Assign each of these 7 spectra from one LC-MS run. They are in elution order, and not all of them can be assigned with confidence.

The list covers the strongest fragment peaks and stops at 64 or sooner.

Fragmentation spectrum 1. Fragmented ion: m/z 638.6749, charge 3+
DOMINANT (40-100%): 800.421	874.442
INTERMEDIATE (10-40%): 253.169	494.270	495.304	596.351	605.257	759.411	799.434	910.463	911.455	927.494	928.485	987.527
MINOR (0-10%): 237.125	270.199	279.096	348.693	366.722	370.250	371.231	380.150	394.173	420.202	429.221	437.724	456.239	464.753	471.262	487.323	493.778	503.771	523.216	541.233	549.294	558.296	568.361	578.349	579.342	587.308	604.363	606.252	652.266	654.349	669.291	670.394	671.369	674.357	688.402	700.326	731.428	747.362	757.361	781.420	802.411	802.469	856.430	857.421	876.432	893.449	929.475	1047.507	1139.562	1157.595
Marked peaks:
mz,ion
253.169,b2-17
279.096,int(YD)
371.231,y3-17
437.724,b7^2+
487.323,y4
494.270,b8^2+
495.304,b4
549.294,b9-18^2+
558.296,b9^2+
568.361,a5
578.349,b5-18
596.351,b5
605.257,int(PQTYD)
670.394,y6-18
671.369,y6-17
688.402,y6
759.411,b6
781.420,y7-18
799.434,y7
856.430,b7-18
857.421,b7-17
874.442,b7
910.463,y8-17
927.494,y8
987.527,b8
ID: LRPQTYDLQE[-18.0106]SNVQLK, more likely than not, 80%; alternatively LRPQTYDLQES[-18.0106]NVQLK, less likely, 5%
Taxon: Homo sapiens; Observed mass: 1913.003 Da

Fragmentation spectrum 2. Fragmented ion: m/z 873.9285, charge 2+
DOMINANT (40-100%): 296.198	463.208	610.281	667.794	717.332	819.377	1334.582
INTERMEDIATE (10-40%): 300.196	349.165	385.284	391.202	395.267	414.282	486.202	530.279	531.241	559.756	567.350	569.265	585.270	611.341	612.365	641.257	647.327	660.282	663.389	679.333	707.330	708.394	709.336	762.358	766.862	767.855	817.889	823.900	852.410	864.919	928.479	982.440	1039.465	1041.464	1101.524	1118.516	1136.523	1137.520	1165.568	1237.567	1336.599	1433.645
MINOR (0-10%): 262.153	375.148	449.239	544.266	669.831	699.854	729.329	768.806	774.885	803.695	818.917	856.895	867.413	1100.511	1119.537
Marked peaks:
mz,ion
296.198,b3-18
349.165,y2
395.267,b4-18
463.208,y3
559.756,y10-18^2+
610.281,y11-18^2+
611.341,b6
647.327,y5
667.794,y12^2+
708.394,b7
717.332,y13^2+
762.358,y6
766.862,y14^2+
819.377,y7
864.919,parent-18^2+
928.479,b9
982.440,y8
1039.465,y9
1118.516,y10-18
1136.523,y10
1137.520,y10 13C
1237.567,y11
1334.582,y12
1433.645,y13
ID: LTVVD[-18.0106]TPGYGDAINC[+71.0371]R, more likely than not, 80%; alternatively LTVVDT[-18.0106]PGYGDAINC[+71.0371]R, less likely, 5%
Taxon: Homo sapiens; Observed mass: 1745.842 Da

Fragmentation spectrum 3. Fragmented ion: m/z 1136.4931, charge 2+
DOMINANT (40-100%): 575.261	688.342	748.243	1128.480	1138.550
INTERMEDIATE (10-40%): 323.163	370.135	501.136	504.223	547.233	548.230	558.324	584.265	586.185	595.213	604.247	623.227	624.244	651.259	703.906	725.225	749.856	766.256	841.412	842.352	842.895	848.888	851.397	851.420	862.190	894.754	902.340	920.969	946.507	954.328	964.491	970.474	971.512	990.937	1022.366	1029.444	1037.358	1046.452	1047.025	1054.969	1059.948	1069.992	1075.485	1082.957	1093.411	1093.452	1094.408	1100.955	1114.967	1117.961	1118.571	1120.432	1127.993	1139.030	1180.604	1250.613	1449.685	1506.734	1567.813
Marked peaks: nothing assigned
ID: unassigned
Observed mass: 2270.972 Da

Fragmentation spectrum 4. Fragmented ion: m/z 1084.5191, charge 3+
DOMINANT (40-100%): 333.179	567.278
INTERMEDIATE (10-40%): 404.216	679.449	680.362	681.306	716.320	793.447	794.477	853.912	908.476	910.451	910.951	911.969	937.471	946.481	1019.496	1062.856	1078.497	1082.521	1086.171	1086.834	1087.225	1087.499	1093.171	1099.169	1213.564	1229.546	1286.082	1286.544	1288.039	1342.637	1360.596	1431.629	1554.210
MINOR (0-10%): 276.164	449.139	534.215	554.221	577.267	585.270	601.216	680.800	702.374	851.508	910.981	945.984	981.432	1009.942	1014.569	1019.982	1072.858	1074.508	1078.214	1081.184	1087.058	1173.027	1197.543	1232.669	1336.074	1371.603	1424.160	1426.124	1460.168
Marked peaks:
mz,ion
333.179,y3
404.216,y4
567.278,y5
679.449,b7
680.362,y6
680.800,y11^2+
681.306,y11^2+ 13C
702.374,b15^2+
716.320,y12^2+
793.447,y7
794.477,b8
851.508,b9
853.912,b17^2+
908.476,y8
910.451,b18^2+
910.951,b18^2+ 13C
937.471,b19-17^2+
945.984,b19^2+
946.481,b19^2+ 13C
981.432,y17^2+
1009.942,y18^2+
1014.569,b10
1019.496,b20^2+
1062.856,parent-64^3+
1078.497,parent-17^3+
1082.521,y9
1213.564,y10
1229.546,b23^2+
1232.669,b12
1286.082,b24^2+
1286.544,y23^2+
1336.074,y24^2+
1342.637,b25^2+
1360.596,y11
1371.603,y25^2+
1424.160,b26^2+
1431.629,y12
ID: KPVIAAVN[+0.9840]GYAFGGGC[+71.0371]ELAM[+15.9949]MC[+71.0371]DIIYAGEK as its M+1 isotope, highly likely, 90%
Taxon: Homo sapiens; Observed mass: 3250.535 Da (M+1 peak)

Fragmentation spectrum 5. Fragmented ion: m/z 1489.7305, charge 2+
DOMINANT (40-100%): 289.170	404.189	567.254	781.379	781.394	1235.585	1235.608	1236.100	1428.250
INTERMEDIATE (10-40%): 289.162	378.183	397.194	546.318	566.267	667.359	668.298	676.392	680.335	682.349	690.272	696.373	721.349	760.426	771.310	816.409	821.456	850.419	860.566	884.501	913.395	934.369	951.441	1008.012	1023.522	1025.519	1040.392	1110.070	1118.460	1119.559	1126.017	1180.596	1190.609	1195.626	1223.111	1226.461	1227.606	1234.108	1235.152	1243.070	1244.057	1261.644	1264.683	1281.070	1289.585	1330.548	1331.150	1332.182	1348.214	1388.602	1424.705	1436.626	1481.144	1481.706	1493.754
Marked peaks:
mz,ion
289.162,y2
378.183,b3-18
404.189,y3
567.254,y4
680.335,y5
690.272,int(PDQSFD)
721.349,b6
781.379,y6
1023.522,y8
1235.608,y20^2+
1236.100,y20^2+ 13C
ID: FTFIPDQSFDQLFQLQEITLYN[+0.9840]NR, more likely than not, 75%; alternatively FTFIPDQSFDQLFQLQEITLYNN[+0.9840]R, less likely, 5%
Observed mass: 2977.446 Da

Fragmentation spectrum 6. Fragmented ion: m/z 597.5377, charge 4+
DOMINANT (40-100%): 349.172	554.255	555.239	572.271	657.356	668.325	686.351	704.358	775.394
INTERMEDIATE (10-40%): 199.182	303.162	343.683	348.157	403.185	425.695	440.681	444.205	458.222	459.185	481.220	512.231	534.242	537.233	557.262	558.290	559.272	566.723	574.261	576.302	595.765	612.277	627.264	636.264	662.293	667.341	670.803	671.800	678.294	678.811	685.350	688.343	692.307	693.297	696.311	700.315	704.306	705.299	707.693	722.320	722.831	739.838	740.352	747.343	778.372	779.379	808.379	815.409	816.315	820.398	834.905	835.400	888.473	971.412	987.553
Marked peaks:
mz,ion
343.683,y6-18^2+
349.172,y3
458.222,b4
554.255,b5-18
555.239,b5-17
558.290,y5-18
559.272,y5-17
572.271,b5
576.302,y5
657.356,a6
662.293,y12-18^2+
667.341,b6-18
668.325,b6-17
685.350,b6
686.351,y6-18
704.358,y6
775.394,y7
778.372,y14^2+
815.409,b7-17
888.473,y8
987.553,y9
ID: QITDNIFLTTAEVIAQQVSDK and an iron(III) ion in place of three protons (+52.911 Da), position not fixed by the fragments, highly likely, 90%
Taxon: Homo sapiens; Observed mass: 2386.122 Da

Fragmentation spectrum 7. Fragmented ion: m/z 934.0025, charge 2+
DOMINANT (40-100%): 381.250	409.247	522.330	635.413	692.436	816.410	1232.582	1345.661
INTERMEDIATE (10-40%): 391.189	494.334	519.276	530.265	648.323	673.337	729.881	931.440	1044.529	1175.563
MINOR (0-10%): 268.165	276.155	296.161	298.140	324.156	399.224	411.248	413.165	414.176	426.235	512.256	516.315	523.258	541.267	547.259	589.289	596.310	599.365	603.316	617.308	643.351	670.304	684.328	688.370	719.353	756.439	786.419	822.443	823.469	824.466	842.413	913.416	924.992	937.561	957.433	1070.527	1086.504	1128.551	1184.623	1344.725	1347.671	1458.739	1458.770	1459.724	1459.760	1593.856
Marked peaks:
mz,ion
268.165,a3
276.155,y2
296.161,b3
298.140,int(PAE)
381.250,a4
391.189,y3
409.247,b4
413.165,int(DPAE)
426.235,int(PAEK)
494.334,a5
519.276,y4
522.330,b5
635.413,b6
648.323,y5
670.304,int(PAEKDE)
673.337,y12^2+
692.436,b7
719.353,y6
729.881,y13^2+
786.419,y14^2+
816.410,y7
823.469,b8
913.416,y8-18
924.992,parent-18^2+
931.440,y8
1044.529,y9
1175.563,y10
1232.582,y11
1345.661,y12
1458.739,y13
ID: [-18.0106]-ELAILLGMLDPAEKDEK, more likely than not, 75%
Observed mass: 1865.990 Da

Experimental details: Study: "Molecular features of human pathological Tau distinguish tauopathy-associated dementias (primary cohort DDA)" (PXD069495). Species of origin: Homo sapiens. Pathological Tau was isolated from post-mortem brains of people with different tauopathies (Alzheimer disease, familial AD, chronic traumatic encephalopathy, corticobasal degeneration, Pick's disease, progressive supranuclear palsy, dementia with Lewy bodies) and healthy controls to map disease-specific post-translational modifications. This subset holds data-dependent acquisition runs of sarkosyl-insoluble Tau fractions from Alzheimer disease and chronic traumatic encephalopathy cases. Sample conditions: material: cerebral cortex; clinical group: chronic traumatic encephalopathy; extract: sarkosyl-insoluble fraction. The proteins were cleaved with trypsin. Mass spectrometer: timsTOF Pro.